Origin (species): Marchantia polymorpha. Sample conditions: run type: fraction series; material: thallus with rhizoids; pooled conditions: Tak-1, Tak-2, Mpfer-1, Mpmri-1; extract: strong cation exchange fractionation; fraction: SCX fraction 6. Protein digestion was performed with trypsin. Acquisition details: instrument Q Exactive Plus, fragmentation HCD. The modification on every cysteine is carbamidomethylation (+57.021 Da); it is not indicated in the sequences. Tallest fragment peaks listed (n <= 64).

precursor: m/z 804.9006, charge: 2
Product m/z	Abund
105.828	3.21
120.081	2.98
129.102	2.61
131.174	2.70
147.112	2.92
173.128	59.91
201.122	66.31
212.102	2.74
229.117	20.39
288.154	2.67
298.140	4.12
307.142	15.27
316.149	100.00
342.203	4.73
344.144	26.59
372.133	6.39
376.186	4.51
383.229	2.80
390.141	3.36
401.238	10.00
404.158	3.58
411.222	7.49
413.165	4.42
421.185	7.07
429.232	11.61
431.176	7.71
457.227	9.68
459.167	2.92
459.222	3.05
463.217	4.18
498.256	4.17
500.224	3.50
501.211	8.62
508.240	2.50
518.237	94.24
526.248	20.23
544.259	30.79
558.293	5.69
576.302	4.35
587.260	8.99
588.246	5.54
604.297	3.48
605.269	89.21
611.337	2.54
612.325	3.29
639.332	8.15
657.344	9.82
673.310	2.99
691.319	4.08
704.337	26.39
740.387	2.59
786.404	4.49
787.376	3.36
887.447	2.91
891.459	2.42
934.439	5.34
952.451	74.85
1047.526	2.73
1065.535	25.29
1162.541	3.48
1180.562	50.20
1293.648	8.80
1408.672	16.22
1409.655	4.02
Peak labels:
147.112 y1 +K
307.142 y2 +C
421.185 y3 +N
518.237 y4 +P
605.269 y5 +S
704.337 y6 +V
952.451 y8 +FT
1065.535 y9 +L
1180.562 y10 +D
1293.648 y11 +I
1408.672 y12 +D
201.122 b2 +SL
316.149 b3 +D
429.232 b4 +I
544.259 b5 +D
657.344 b6 +L
129.102 y1-H2O
404.158 y3-NH3
500.224 y4-H2O
501.211 y4-NH3
587.260 y5-H2O
588.246 y5-NH3
787.376 y7-H2O
934.439 y8-H2O
1047.526 y9-H2O
1162.541 y10-H2O
298.140 b3-H2O
411.222 b4-H2O
526.248 b5-H2O
639.332 b6-H2O
786.404 b7-H2O
887.447 b8-H2O
173.128 a2
288.154 a3
401.238 a4
212.102 int(PN)
229.117 int(LD)
342.203 int(LDI)
344.144 int(DID)
372.133 int(PNC)
376.186 int(DLF)
457.227 int(LDID)
459.167 int(SPNC)
120.081 Imm-F
Top hit: SLDIDLFTVSPNCK - high, 99%
PTMs: only the fixed ones | Molecular formula: C70H113N17O24S | Error: +0.1 ppm | Explained intensity: 92% | Bonds covered: 11 of 13 | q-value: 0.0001 | From protein: Lipid-binding serum glycoprotein N-terminal domain-containing protein (AXG93_2374s1220, A0A176WK58) | Neutral mass: 1607.787 Da